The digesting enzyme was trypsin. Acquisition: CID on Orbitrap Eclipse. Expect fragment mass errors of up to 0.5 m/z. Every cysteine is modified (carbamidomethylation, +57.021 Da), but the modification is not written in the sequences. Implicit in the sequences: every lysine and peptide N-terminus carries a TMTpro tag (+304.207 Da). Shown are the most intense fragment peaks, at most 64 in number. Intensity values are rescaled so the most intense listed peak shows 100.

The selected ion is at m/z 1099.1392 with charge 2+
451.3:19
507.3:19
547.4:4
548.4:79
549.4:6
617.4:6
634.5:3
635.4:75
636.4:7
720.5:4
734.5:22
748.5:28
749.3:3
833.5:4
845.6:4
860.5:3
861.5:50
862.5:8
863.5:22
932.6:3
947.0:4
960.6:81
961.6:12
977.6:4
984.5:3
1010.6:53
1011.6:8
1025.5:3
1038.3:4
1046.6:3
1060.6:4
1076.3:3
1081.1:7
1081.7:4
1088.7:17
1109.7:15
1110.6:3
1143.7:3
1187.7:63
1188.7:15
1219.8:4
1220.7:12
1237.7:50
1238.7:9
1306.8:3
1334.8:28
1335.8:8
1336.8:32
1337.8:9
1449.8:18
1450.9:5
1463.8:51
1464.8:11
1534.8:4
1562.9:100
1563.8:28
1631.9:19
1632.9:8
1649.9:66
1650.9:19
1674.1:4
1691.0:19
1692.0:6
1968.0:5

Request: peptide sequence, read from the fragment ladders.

Converting the precursor at m/z 1099.1392 (2+) to neutral mass gives 2196.264 Da.

Stepping through the y ions from the C-terminus, beginning from water plus a proton (19.018):
y1 451.3: +432.3 = K(+304.21)
y2 548.4: +97.1 = P
y3 635.4: +87.0 = S
y4 734.5: +99.1 = V
y5 863.5: +129.0 = E
y6 1010.6: +147.1 = F
y7 1109.7: +99.1 = V
y8 1237.7: +128.0 = Q
y9 1336.8: +99.1 = V
y10 1449.8: +113.0 = L/I
y12 1691.0: +241.2 = a gap, perhaps L/I + Q
What remains between the final y ion and the whole peptide (MH+)? 506.3 = a gap, perhaps A + M, or D + S, or T + T, after taking off the terminal +304.21

Series: b; read from: N-terminus; start: a proton (1.007):
b2 507.3: +506.3 = a gap, perhaps A + M, or D + S, or T + T, after taking off the terminal +304.21
b4 748.5: +241.2 = a gap, perhaps L/I + Q
b5 861.5: +113.0 = L/I
b6 960.6: +99.1 = V
b7 1088.7: +128.1 = Q
b8 1187.7: +99.0 = V
b9 1334.8: +147.1 = F
b10 1463.8: +129.0 = E
b ion 1649.9: +186.1 = a gap, perhaps W, or A + D, or E + G, or S + V
The gap from the last b ion to the whole peptide (MH+, less water) is 529.4, which corresponds to a gap, perhaps K(+304.21) + P

So far the sequence reads [gap 506.3][gap 241.2]LVQVFEVSPK, with masses in place of the unread parts. Each L may be isoleucine.

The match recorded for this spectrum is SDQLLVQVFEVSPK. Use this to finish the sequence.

[TMTpro]-SD accounts for the 506.3 gap (calc. 506.266).
QL accounts for the 241.2 gap (calc. 241.143).
The peptide's calculated mass is 2196.265 Da.

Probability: 0.99
Annotation:
451.3  y1
507.3  b2
548.4  y2
549.4  y2 M+1
635.4  y3
636.4  y3 M+1
720.5  a4
734.5  y4
748.5  b4
749.3  b4 M+1
833.5  a5
845.6  y5-H2O
861.5  b5
862.5  b5 M+1
863.5  y5
932.6  a6
960.6  b6
961.6  b6 M+1
1010.6  y6
1011.6  y6 M+1
1060.6  a7
1088.7  b7
1109.7  y7
1110.6  y7 M+1
1187.7  b8
1188.7  b8 M+1
1219.8  y8-H2O
1220.7  y8-NH3
1237.7  y8
1238.7  y8 M+1
1306.8  a9
1334.8  b9
1335.8  b9 M+1
1336.8  y9
1337.8  y9 M+1
1449.8  y10
1450.9  y10 M+1
1463.8  b10
1464.8  b10 M+1
1534.8  a11
1562.9  y11 or b11
1631.9  b12-H2O
1649.9  b12
1650.9  b12 M+1
1674.1  y12-NH3
1691.0  y12
1692.0  y12 M+1